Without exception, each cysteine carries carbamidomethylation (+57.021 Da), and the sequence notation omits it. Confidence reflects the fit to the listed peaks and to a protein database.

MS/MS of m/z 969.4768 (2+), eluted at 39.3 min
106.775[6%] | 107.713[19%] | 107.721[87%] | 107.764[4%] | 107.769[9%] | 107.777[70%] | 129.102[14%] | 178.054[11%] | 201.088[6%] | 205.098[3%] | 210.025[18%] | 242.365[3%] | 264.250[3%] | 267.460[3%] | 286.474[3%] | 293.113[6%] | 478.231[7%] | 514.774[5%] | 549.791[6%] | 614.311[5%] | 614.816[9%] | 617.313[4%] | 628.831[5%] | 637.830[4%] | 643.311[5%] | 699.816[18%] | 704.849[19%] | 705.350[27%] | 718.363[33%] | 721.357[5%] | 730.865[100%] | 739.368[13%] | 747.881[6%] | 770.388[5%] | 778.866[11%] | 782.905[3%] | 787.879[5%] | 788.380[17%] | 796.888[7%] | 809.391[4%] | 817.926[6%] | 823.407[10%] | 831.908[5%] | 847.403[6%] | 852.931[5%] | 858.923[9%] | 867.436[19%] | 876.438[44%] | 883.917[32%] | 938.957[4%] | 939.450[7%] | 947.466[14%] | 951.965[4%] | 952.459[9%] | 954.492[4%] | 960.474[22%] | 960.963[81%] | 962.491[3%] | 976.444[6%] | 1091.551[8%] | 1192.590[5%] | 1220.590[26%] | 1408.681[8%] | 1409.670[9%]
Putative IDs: {"AYKDLQSREETRNAAW": "high"}
Chemical formula: C83H128N26O28; Mass error: -0.0 ppm; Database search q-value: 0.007; Protein's organism: Homo sapiens; Observed mass: 1936.939 Da
Fragment assignments:
y1 205.098
b4 478.231
y5 617.313
y6 718.363
y12^2+ 730.865
b12^2+ 739.368
b13-NH3^2+ 787.879
y13^2+ 788.380
b14-NH3^2+ 823.407
b14^2+ 831.908
y7 847.403
b15-NH3^2+ 858.923
b15^2+ 867.436
precursor-H2O^2+ 960.474
precursor-NH3^2+ 960.963
b8 962.491
y8 976.444
b9 1091.551
a10 1192.590
b10 1220.590

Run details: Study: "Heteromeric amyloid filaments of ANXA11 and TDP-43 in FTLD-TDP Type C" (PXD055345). Derived from Homo sapiens. Digestion enzyme: chymotrypsin. Fragmentation by HCD; spectra measured on Q Exactive Plus.